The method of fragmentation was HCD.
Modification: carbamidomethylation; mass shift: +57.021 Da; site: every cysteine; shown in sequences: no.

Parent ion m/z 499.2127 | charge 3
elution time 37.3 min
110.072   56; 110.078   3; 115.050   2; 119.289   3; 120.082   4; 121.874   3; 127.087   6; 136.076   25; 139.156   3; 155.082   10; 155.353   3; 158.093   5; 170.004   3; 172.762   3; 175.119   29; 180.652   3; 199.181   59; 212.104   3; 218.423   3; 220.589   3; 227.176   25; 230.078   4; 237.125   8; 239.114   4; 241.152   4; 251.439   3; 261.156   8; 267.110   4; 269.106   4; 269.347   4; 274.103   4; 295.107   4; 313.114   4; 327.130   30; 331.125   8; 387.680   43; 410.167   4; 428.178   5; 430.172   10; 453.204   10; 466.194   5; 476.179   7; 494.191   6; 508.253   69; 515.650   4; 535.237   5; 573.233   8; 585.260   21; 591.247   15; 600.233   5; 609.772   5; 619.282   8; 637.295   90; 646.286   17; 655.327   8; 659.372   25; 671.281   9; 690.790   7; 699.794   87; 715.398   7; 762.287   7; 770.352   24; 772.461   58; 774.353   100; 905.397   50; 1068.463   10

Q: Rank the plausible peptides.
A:
- PGGDTYMHEGFER: 99%

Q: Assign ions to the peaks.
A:
  110.072 Imm-H
  115.050 int GG
  120.082 Imm-F
  127.087 a(2)
  136.076 Imm-Y
  155.082 b(2)
  158.093 y(1)-NH3
  175.119 y(1)
  212.104 b(3)
  230.078 int GGD
  239.114 int HE-CO
  267.110 int HE
  269.106 int MH
  274.103 int GDT
  327.130 b(4)
  331.125 int GGDT
  387.680 y(6)++
  410.167 b(5)-H2O
  428.178 b(5)
  430.172 b(8)++
  453.204 y(7)++
  508.253 y(4)
  573.233 b(6)-H2O
  585.260 y(9)++
  591.247 b(6)
  619.282 y(5)-H2O
  637.295 y(5)
  671.281 y(11)++
  690.790 y(12)-H2O++
  699.794 y(12)++
  774.353 y(6)
  905.397 y(7)
  1068.463 y(8)

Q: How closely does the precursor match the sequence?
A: With a calculated m/z of 499.2139, the error comes to -2.3 ppm.

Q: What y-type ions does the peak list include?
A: y1, y4, y5, y6, y7, y8, y9, y11 and y12.

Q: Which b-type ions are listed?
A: b2, b3, b4, b5, b6 and b8.

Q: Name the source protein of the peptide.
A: Anthrax toxin receptor 1 (ANTXR1, Q9H6X2), residues 114 to 126.